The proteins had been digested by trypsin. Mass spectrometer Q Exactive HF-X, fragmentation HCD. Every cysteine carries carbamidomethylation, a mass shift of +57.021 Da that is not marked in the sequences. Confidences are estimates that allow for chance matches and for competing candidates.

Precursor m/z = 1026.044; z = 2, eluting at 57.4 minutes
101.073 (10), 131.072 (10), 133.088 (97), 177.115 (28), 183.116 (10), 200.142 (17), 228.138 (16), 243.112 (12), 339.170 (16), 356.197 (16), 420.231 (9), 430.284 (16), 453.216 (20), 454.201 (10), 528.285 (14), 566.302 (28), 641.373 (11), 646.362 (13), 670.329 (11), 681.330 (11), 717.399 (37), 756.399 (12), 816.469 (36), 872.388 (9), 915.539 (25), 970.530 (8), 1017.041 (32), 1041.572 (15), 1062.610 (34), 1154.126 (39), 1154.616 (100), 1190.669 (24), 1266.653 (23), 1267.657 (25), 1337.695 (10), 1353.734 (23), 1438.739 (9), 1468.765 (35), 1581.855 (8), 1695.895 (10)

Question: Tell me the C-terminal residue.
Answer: Arginine, written R.

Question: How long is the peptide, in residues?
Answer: 18 residues.

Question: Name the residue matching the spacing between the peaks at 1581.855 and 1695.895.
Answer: Measured gap 114.040 versus residue mass 114.043: a match to asparagine (N).

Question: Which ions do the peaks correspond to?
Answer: 101.07 (a1) | 200.14 (a2) | 228.14 (b2) | 243.11 (int QN) | 339.17 (b3-NH3) | 356.20 (b3) | 430.28 (y4) | 453.22 (b4-NH3) | 528.29 (y5-NH3) | 566.30 (b5-NH3) | 646.36 (y6) | 681.33 (b6-NH3) | 717.40 (y7) | 816.47 (y8) | 915.54 (y9) | 1017.04 (parent-H2O++) | 1062.61 (y10) | 1190.67 (y11) | 1353.73 (y12) | 1468.77 (y13) | 1581.86 (y14) | 1695.90 (y15)

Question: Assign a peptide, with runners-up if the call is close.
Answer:
* QVQNLDYQFVVATDLAAR (confidence 0.99)

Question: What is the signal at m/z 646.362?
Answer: m/z 646.362 = y6; the last 6 residues (TDLAAR), charge 1+.

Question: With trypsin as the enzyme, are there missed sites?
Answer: It has none.

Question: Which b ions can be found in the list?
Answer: b2 and b3.

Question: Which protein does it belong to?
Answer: DEAD-box ATP-dependent RNA helicase CshB (cshB, A0A2R8A1F1, Carnobacterium divergens), residues 289 to 306 (not unique: other genes encoding it, 1).